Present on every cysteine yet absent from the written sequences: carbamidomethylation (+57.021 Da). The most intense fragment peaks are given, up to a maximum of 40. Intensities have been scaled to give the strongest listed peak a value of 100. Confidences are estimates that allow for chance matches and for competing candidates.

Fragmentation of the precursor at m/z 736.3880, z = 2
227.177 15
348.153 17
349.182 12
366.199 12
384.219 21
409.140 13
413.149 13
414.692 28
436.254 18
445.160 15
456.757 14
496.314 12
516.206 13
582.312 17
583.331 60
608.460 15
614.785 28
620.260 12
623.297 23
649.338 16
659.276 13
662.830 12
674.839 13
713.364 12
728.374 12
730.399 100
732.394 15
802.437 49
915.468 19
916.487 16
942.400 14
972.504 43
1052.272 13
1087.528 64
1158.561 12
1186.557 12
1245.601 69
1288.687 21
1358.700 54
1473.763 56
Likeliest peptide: LLSADGNAFSLAHR
Confidence: secure
Monoisotopic mass: 1470.7579 Da; Precursor error: +2.4 ppm; Intensity explained: 52%; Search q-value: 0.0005; Protein: 1-phosphatidylinositol 4,5-bisphosphate phosphodiesterase delta-1 (Plcd1, Q8R3B1); Position in protein: 279-292; Observed mass: 1470.761 Da; Specificity: one end was not made by the enzyme
What each peak is: {"583.33": "y5+", "730.40": "y6+", "915.47": "y8+", "972.50": "y9+", "1087.53": "y10+", "1158.56": "y11+", "1245.60": "y12+", "623.30": "y12++", "1358.70": "y13+", "227.18": "b2+", "649.34": "b13++", "713.36": "y6-NH3+", "614.79": "y12-NH3++"}

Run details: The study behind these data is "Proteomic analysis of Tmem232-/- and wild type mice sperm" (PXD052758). The sample was taken from Mus musculus. Digest: trypsin. MS used: timsTOF Pro. The peak lists were processed by MaxQuant, which moves fragments of known charge to their 1+ m/z.